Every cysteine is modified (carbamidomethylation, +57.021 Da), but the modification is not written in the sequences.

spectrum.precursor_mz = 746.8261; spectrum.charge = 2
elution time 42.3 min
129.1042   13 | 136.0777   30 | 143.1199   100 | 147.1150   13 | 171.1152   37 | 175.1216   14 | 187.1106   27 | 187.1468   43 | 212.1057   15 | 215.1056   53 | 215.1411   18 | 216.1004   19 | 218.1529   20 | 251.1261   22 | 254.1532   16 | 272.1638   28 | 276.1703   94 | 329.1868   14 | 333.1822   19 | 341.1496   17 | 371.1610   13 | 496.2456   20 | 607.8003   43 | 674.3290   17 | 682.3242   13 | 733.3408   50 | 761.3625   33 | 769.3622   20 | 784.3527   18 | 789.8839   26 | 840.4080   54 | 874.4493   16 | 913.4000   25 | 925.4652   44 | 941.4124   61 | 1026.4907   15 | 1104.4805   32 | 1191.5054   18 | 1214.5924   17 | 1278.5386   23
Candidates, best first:
1. VDSSYGDSWYDAK, 0.99
Calculated mass: 1491.6154 Da; Mass error: +14.9 ppm; Intensity explained: 32%; Organism: Carnobacterium maltaromaticum; Observed mass: 1491.638 Da; Residues whose order the peaks leave open: V1-D2, G6-D7
Assigned peaks: 147.1150 (y1+), 218.1529 (y2+), 333.1822 (y3+), 496.2456 (y4+), 682.3242 (y5+), 769.3622 (y6+), 941.4124 (y8+), 1104.4805 (y9+), 1191.5054 (y10+), 1278.5386 (y11+), 215.1056 (b2+), 129.1042 (y1-H2O+), 371.1610 (b4-H2O+), 187.1106 (a2+), 136.0777 (immonium Y)
Likely co-fragmented peptide: MFPNELSGGEQQR [z=2] - 175.1216 (y1+), 674.3290 (y6+), 761.3625 (y7+), 874.4493 (y8+), 1214.5924 (y11+)

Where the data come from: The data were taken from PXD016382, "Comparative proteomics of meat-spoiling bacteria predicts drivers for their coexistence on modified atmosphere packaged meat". The sample: material: bacterial cells; medium: meat simulation medium; time: exponential growth phase. The digest was prepared with trypsin. For these measurements the instrument was Q Exactive HF-X and fragmentation was done by HCD.